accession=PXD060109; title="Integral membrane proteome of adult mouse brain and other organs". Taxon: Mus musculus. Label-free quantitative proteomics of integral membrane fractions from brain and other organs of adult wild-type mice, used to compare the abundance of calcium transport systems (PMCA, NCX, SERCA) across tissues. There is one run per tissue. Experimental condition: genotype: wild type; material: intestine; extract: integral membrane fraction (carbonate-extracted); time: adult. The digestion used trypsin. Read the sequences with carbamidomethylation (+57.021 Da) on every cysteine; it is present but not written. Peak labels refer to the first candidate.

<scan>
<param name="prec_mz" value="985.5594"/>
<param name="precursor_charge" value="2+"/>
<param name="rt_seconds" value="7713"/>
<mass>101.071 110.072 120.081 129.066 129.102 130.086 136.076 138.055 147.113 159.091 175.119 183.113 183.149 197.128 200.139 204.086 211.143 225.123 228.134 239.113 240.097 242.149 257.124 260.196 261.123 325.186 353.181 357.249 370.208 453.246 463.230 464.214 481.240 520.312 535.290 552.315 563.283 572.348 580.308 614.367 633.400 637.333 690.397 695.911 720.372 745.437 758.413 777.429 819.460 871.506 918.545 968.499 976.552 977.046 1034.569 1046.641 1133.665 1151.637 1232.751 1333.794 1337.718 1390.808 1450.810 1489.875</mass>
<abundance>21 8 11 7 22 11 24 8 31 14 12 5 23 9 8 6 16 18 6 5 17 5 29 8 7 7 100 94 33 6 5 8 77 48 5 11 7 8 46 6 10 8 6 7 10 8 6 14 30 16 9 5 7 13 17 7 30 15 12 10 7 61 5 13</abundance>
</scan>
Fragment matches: [(147.113, "y1"), (260.196, "y2"), (357.249, "y3"), (520.312, "y4"), (633.400, "y5"), (918.545, "y7"), (1046.641, "y8"), (1133.665, "y9"), (1232.751, "y10"), (1333.794, "y11"), (1390.808, "y12"), (695.911, "y12^2"), (1489.875, "y13"), (745.437, "y13^2"), (225.123, "b2"), (353.181, "b3"), (481.240, "b4"), (580.308, "b5"), (637.333, "b6"), (1151.637, "b11"), (1337.718, "b12"), (1450.810, "b13"), (129.102, "y1-H2O"), (130.086, "y1-NH3"), (463.230, "b4-H2O"), (464.214, "b4-NH3"), (563.283, "b5-NH3"), (720.372, "b7-H2O"), (1034.569, "b10-H2O"), (197.128, "a2"), (325.186, "a3"), (453.246, "a4"), (552.315, "a5"), (976.552, "precursor-H2O^2"), (977.046, "precursor-NH3^2"), (183.149, "int. PI-CO"), (200.139, "int. QV-CO"), (211.143, "int. PI"), (228.134, "int. QV"), (242.149, "int. LQ"), (257.124, "int. QQ"), (261.123, "int. YP"), (370.208, "int. LQQ"), (101.071, "imm Q"), (136.076, "imm Y"), (159.091, "imm W")]
Match: [-17.0265]-QLQQVGTVSKVWIYPIK
Estimated probability: 99%
Elemental formula: C94H148N22O24
Precursor mass error: +0.3 ppm
Share of listed intensity explained: 84%
Bonds covered: 15 of 16
Protein match: Mitochondrial amidoxime reducing component 2 (Mtarc2, Q922Q1)
Location: 50-66
Taxon: Mus musculus
Precursor neutral mass: 1969.104 Da
Residues whose order the peaks leave open: Q1-L2